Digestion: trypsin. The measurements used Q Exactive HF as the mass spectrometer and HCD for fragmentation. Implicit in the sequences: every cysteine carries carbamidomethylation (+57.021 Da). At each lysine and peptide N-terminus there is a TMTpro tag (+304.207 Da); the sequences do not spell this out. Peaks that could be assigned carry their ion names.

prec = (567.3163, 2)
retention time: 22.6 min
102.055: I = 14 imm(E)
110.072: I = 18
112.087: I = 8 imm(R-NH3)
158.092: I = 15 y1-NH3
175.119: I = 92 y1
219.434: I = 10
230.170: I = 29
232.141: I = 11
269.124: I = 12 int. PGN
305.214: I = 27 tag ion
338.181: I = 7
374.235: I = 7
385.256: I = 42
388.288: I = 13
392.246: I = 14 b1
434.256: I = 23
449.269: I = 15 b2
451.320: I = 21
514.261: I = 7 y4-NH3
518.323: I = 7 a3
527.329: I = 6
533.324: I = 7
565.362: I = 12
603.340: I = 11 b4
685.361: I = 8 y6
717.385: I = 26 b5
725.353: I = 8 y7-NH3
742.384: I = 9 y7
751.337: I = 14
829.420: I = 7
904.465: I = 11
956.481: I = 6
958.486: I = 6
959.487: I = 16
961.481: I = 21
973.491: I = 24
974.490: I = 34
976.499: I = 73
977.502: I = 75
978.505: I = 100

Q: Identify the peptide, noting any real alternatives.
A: SGPGNLER, secure